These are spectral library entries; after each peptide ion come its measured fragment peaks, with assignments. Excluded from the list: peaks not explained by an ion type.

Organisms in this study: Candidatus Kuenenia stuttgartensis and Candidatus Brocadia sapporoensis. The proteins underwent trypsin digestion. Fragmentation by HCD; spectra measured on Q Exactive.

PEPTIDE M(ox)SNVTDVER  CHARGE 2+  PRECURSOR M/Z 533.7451
171.076(0.06) b(2)-CH4SO
175.119(0.30) y(1)
207.080(0.22) a(2)
235.075(0.43) b(2)
287.136(0.06) y(2)-NH3
304.162(0.10) y(2)
331.107(0.06) b(3)-H2O
349.119(0.20) b(3)
451.225(0.06) y(8)-H2O++
501.749(0.05) parent-CH4SO++
619.305(1.00) y(5)
718.371(0.34) y(6)
815.397(0.09) y(7)-NH3
832.412(0.30) y(7)
919.447(0.22) y(8)
Conf.: firm, 99%

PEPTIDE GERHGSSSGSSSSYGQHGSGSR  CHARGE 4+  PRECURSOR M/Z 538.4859
136.076(0.52) immonium Y
175.119(0.25) y(1)
269.130(0.31) b(5)++
300.646(0.43) y(6)++
303.641(0.29) b(6)-H2O++
312.646(0.47) b(6)++
347.158(0.25) b(7)-H2O++
356.165(0.29) b(7)++
390.676(0.27) b(8)-H2O++
393.187(0.21) y(8)++
406.207(0.25) y(4)
419.184(0.16) b(9)-H2O++
428.191(0.26) b(9)++
463.228(1.00) y(5)
474.718(0.37) y(9)++
480.233(0.18) b(4)
518.237(0.41) y(10)++
561.751(0.42) y(11)++
593.251(0.16) b(13)-H2O++
600.285(0.67) y(6)
605.266(0.47) y(12)++
648.788(0.16) y(13)++
677.293(0.16) y(14)++
711.319(0.17) b(7)
785.369(0.51) y(8)
855.376(0.17) b(9)
948.428(0.21) y(9)
Conf.: firm, 99%